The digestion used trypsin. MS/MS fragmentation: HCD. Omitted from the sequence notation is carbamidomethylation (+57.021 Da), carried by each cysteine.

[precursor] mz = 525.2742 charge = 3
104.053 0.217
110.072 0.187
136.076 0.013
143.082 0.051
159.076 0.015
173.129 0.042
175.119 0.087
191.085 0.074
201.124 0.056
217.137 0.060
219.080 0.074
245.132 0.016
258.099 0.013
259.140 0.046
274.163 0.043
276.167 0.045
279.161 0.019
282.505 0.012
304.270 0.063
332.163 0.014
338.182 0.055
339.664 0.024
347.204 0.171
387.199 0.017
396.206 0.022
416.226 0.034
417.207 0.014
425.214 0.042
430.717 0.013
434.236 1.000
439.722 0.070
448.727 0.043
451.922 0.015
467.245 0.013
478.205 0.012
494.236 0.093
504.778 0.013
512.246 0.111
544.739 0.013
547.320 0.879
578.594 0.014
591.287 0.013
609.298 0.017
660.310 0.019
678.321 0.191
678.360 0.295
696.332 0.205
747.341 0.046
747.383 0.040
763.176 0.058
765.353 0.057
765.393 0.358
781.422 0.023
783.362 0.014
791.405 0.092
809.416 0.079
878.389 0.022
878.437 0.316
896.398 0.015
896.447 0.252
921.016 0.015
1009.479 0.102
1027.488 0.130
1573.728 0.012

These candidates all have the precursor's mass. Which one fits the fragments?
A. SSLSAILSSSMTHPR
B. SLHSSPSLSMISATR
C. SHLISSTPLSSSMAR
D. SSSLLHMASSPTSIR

Option B, SLHSSPSLSMISATR. b and y ions matched in the spectrum: 1 for A, 18 for B, 2 for C and 1 for D.

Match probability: 0.99
Assignments: y4 = 434.236 | y5 = 547.320 | y7 = 765.393 | b9-H2O = 878.437 | y6 = 678.360 | b9 = 896.447 | imm M = 104.053 | b7 = 696.332 | b7-H2O = 678.321 | imm H = 110.072 | y3 = 347.204 | b10 = 1027.488 | b5 = 512.246 | b10-H2O = 1009.479 | b5-H2O = 494.236 | b8-H2O = 791.405 | y1 = 175.119 | b8 = 809.416 | SM-CO internal = 191.085 | SM internal = 219.080 | b9-H2O^2 = 439.722 | MI-CO internal = 217.137 | b2 = 201.124 | b3 = 338.182 | y2-NH3 = 259.140 | y2 = 276.167 | y5^2 = 274.163 | b9^2 = 448.727 | a2 = 173.129 | b4 = 425.214 | y7-H2O = 747.383 | y4-H2O = 416.226 | b7-H2O^2 = 339.664 | a8 = 781.422 | b8-H2O^2 = 396.206 | b6 = 609.298 | MI internal = 245.132 | SA internal = 159.076 | y4-NH3 = 417.207 | LSM internal = 332.163 | b6-H2O = 591.287